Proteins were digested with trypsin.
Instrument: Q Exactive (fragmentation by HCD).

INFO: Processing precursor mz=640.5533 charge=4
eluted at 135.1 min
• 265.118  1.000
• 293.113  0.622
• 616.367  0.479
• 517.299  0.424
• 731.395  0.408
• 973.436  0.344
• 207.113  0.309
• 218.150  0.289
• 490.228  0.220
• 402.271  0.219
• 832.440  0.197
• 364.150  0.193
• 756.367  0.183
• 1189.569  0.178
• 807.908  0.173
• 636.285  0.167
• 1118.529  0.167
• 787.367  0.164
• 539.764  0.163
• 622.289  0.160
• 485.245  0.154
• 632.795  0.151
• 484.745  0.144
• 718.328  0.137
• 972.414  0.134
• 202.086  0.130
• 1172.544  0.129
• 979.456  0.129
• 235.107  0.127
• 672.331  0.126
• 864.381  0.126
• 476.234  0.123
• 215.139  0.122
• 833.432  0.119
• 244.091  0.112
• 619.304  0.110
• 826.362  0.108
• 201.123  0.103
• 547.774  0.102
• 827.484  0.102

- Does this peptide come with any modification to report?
  No modification to report.

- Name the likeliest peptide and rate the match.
  YEAYGWHVQHVADGNTDVDAIAK - secure, 99%

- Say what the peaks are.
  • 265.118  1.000 [a2]
• 293.113  0.622 [b2]
• 616.367  0.479 [y6]
• 517.299  0.424 [y5]
• 731.395  0.408 [y7]
• 973.436  0.344 [?]
• 207.113  0.309 [internal AY-CO]
• 218.150  0.289 [y2]
• 490.228  0.220 [?]
• 402.271  0.219 [y4]
• 832.440  0.197 [y8]
• 364.150  0.193 [b3]
• 756.367  0.183 [y21+++]
• 1189.569  0.178 [y12]
• 807.908  0.173 [?]
• 636.285  0.167 [b10++]
• 1118.529  0.167 [y11]
• 787.367  0.164 [?]
• 539.764  0.163 [?]
• 622.289  0.160 [?]
• 485.245  0.154 [?]
• 632.795  0.151 [?]
• 484.745  0.144 [?]
• 718.328  0.137 [?]
• 972.414  0.134 [b17++]
• 202.086  0.130 [?]
• 1172.544  0.129 [y12-NH3]
• 979.456  0.129 [?]
• 235.107  0.127 [internal AY]
• 672.331  0.126 [?]
• 864.381  0.126 [b15++]
• 476.234  0.123 [?]
• 215.139  0.122 [?]
• 833.432  0.119 [?]
• 244.091  0.112 [internal ADG]
• 619.304  0.110 [?]
• 826.362  0.108 [?]
• 201.123  0.103 [y2-NH3]
• 547.774  0.102 [?]
• 827.484  0.102 [?]

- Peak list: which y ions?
  y2, y4, y5, y6, y7, y8, y11, y12 and y21.

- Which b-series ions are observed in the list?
  b2, b3, b10, b15 and b17.

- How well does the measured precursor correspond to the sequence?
  Theoretical m/z 640.5529; mass error +0.6 ppm.

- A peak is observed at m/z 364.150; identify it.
  The identity of the m/z 364.150 peak is b3: the first 3 residues (YEA), charge 1+.